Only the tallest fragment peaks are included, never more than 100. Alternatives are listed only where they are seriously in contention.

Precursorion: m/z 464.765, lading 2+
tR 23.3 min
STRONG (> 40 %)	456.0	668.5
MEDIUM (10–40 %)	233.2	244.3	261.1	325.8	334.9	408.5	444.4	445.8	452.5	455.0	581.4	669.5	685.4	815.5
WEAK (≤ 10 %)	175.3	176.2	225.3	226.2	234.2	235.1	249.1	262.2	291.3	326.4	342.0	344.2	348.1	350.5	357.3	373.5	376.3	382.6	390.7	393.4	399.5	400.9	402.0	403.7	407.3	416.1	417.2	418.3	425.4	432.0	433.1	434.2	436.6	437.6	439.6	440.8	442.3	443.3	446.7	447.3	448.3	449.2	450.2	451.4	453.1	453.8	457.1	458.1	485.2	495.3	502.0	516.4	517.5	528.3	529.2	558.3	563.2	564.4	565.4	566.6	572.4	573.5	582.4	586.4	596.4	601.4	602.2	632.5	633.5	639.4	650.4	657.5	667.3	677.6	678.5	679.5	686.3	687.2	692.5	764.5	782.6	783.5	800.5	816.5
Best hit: IFSHSLPK (confidence 99%)
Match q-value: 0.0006
Source protein: Sushi, von Willebrand factor type A, EGF and pentraxin domain-containing protein 1 (A0A8W8JQB4)
Residues: 2515-2522
Neutral mass: 927.515 Da
Stretches of unproven order: P7-K8
Fragment annotation:
226.2: y2-H2O
233.2: a2
244.3: y2
261.1: b2
291.3: y5 2+
325.8: y6-H2O 2+
334.9: y6 2+
357.3: y3
408.5: y7 2+
444.4: y4
456.0: prec-H2O 2+
564.4: y5-NH3
572.4: b5
581.4: y5
582.4: y5 iso1
650.4: y6-H2O
667.3: b6-H2O
668.5: y6
669.5: y6 iso1
685.4: b6
686.3: b6 iso1
815.5: y7
816.5: y7 iso1

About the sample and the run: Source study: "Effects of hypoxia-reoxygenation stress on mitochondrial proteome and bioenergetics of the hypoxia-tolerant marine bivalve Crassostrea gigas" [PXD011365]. This one is from Magallana gigas. The sample: material: gill mitochondria. Enzyme: trypsin. Tandem mass spectra were obtained by CID. Fragment masses are of low resolution, good to about 0.5 m/z.